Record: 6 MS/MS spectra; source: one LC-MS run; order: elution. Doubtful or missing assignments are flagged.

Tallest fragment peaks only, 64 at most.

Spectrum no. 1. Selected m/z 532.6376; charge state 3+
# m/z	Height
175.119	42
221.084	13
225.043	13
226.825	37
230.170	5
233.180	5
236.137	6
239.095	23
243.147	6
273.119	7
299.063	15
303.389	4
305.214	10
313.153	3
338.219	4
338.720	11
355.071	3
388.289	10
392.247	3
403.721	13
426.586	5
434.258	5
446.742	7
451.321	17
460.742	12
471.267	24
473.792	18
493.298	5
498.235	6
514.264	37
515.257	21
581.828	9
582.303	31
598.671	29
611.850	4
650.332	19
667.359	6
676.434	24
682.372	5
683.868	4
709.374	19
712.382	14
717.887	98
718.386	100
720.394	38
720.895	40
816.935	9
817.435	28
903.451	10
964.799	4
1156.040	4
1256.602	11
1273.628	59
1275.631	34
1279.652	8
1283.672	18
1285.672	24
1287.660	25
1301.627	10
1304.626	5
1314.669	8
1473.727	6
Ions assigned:
y3: 676.434
b3: 650.332
y5^2+: 473.792
y1: 451.321
b4^2+: 403.721
b5^2+: 460.742
y3^2+: 338.720
cleaved tag: 305.214
b5-17: 903.451
y7^2+: 581.828
b1: 434.258
What it could be:
- [TMTpro]-ETDRNPQK[TMTpro] 90%
Calculated monoisotopic mass: 1594.8924 Da
Backbone bonds with an ion: 5 of 7

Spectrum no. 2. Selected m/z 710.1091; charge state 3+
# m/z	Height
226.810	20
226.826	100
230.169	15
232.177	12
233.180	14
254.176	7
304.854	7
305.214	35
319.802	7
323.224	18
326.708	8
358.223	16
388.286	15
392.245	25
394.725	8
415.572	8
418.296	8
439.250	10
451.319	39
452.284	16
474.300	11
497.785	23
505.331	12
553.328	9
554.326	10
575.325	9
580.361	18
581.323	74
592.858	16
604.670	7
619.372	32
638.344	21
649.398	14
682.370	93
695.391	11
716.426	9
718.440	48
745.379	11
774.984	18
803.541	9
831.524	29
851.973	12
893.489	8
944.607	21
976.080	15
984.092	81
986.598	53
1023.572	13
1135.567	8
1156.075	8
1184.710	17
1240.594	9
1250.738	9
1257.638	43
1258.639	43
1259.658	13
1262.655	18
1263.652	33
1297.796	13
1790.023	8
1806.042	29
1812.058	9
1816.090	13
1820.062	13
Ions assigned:
b4: 718.440
y1: 451.319
cleaved tag: 305.214
b3: 619.372
b5: 831.524
b1: 392.245
b6: 944.607
b9^2+: 774.984
y2: 580.361
y5: 1184.710
y5^2+: 592.858
y6^2+: 649.398
y6: 1297.796
b2: 505.331
y3: 695.391
What it could be:
- [TMTpro]-SLNVLLGK[TMTpro]DEK[TMTpro] 99%
Calculated monoisotopic mass: 2127.3085 Da
Backbone bonds with an ion: 9 of 10

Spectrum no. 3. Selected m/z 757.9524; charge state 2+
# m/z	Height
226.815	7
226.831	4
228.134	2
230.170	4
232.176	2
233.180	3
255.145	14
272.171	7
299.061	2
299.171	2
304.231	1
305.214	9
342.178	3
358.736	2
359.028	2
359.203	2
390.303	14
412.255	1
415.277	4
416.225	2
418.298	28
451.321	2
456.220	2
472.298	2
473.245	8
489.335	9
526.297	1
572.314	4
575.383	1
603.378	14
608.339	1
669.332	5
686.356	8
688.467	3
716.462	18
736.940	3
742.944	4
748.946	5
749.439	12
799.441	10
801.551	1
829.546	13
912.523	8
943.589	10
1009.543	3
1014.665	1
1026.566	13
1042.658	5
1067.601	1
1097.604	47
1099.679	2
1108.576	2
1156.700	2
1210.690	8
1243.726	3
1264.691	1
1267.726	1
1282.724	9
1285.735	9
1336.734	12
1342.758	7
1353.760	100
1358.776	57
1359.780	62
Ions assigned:
y11: 1097.604
b1: 418.298
b4: 716.462
y2-17: 255.145
b3: 603.378
a1: 390.303
y10: 1026.566
b5: 829.546
precursor-17^2+: 749.439
b6: 943.589
y8: 799.441
cleaved tag: 305.214
b2: 489.335
y7: 686.356
y9: 912.523
y5: 473.245
y2: 272.171
b7: 1042.658
y7-17: 669.332
precursor-18^2+: 748.946
y6: 572.314
a4: 688.467
b10: 1243.726
y10-17: 1009.543
y3-17: 342.178
b8: 1099.679
y4: 416.225
y5-17: 456.220
b9: 1156.700
y3: 359.203
internal-ANL: 299.171
internal-NL: 228.134
a3: 575.383
a5: 801.551
internal-ANLI: 412.255
a7: 1014.665
What it could be:
- [TMTpro]-IANLINVGGSPR 65%
- [TMTpro]-LANLINVGGSPR 35%
The I/L forms fit the peaks equally well.

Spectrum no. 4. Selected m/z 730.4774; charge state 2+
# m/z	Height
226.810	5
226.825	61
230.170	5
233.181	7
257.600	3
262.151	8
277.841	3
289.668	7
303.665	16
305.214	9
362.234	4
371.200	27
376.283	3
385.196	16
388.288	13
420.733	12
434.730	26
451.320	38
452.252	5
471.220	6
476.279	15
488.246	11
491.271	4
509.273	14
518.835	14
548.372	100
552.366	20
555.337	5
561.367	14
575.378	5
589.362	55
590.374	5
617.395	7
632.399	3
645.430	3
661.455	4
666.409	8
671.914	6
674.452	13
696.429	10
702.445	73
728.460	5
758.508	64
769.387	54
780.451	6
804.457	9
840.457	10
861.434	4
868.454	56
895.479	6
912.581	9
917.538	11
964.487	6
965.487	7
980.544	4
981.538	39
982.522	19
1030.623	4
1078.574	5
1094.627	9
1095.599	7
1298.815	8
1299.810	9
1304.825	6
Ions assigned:
y2: 548.372
b4: 702.445
y4: 758.508
b3: 589.362
y1: 451.320
b2: 476.279
a3: 561.367
a4: 674.452
b6: 912.581
cleaved tag: 305.214
y3: 661.455
b1: 362.234
What it could be:
- [TMTpro]-GNLIPLPK[TMTpro] 99%
Calculated monoisotopic mass: 1458.9419 Da
Backbone bonds with an ion: 7 of 7
Probable second peptide in the scan: [TMTpro]-M[Oxidation]GPYVLIISDNNTK[TMTpro] [z=3] - b2 509.273, y2 552.366, y3 666.409, b4 769.387, y4 780.451, b5 868.454, y5 895.479, b6 981.538, b7 1094.627, y7 1095.599

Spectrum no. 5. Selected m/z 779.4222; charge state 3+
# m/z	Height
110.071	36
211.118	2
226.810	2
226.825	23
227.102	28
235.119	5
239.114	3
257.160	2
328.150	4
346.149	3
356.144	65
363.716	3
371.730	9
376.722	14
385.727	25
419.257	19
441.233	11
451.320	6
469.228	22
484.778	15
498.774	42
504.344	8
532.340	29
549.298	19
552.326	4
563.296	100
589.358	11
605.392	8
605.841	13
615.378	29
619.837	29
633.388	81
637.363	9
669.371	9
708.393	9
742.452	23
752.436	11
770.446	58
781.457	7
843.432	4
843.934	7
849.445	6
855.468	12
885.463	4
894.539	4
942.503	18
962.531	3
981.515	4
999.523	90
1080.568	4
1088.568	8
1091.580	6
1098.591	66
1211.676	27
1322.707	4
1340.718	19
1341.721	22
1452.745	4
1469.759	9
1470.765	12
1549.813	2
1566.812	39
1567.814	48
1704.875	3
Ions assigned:
b7^2+: 563.296
y9: 999.523
b3: 633.388
y10: 1098.591
internal-PEE: 356.144
b4: 770.446
y14 isotope: 1567.814
b6^2+: 498.774
y14: 1566.812
imm H: 110.071
b2: 532.340
b3-18: 615.378
b8^2+: 619.837
internal-PE: 227.102
y11: 1211.676
b4^2+: 385.727
a4: 742.452
y12 isotope: 1341.721
internal-PEEI: 469.228
y12: 1340.718
b1: 419.257
y8: 942.503
b4-18^2+: 376.722
y13 isotope: 1470.765
y7: 855.468
b4-18: 752.436
y5: 637.363
y13: 1469.759
b9^2+: 669.371
a2: 504.344
a3: 605.392
y15-17^2+: 843.934
internal-HP: 235.119
y15-18^2+: 843.432
y12-18: 1322.707
y9-18: 981.515
y13-17: 1452.745
internal-TH: 239.114
y2-17: 257.160
internal-TH-28: 211.118
What it could be:
- [TMTpro]-NLTHPEEIVGSFASYLVR 99%
Calculated monoisotopic mass: 2335.2497 Da
Backbone bonds with an ion: 12 of 17

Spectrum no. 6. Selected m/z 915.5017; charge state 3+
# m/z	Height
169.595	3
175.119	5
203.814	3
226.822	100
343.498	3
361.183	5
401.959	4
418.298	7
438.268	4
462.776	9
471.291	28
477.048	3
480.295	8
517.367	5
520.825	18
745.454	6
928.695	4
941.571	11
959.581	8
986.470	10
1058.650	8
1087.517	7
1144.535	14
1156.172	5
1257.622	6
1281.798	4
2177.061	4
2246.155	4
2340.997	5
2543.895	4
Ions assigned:
y10: 1144.535
b7-18: 941.571
y8: 986.470
b8: 1058.650
b7: 959.581
b1: 418.298
y9: 1087.517
y11: 1257.622
b5: 745.454
y3: 361.183
y1: 175.119
b2: 517.367
What it could be:
- [TMTpro]-IVGGNLTVLQSTLGTPWQVDADR 99%
Calculated monoisotopic mass: 2743.4829 Da
Backbone bonds with an ion: 11 of 22

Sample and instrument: organism=Bdellovibrio bacteriovorus HD100. Sample conditions: strain: HD100 and K-12 MG1655; material: cell pellet; genotype: wild type; medium: Ca/HEPES buffer. The proteins underwent trypsin digestion. Run on Orbitrap Fusion Lumos.